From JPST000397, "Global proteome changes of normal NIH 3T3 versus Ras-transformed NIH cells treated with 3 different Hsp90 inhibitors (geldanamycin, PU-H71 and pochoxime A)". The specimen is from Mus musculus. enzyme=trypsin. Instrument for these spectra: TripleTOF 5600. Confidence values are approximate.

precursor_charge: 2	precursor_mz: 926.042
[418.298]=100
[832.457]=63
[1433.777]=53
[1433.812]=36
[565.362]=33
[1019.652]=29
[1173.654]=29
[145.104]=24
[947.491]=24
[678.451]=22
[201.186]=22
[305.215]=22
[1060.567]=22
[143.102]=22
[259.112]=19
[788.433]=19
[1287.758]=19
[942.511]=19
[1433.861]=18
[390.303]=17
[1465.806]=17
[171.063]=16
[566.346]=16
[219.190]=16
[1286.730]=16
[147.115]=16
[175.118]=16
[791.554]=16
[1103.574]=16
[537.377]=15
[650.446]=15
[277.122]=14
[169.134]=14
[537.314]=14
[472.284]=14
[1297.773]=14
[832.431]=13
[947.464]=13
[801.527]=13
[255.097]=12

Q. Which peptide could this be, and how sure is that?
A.
  [iTRAQ8plex]-LFILLDTGTTPVTR, 0.99

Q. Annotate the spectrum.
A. b1 (418.298), y8 (832.457), y13 (1433.812), b2 (565.362), b6 (1019.652), y11 (1173.654), y9 (947.491), b3 (678.451), tag ion (305.215), y10 (1060.567), a1 (390.303), y12 (1286.730), y1 (175.118), a2 (537.377), a3 (650.446), y4 (472.284)

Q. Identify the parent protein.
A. B-TFIID TATA-box binding protein associated factor 1 (Btaf1, E9QAE3), residues 9 to 22.

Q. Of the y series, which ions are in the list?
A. y1, y4, y8, y9, y10, y11, y12 and y13.

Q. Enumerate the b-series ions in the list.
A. b1, b2, b3 and b6.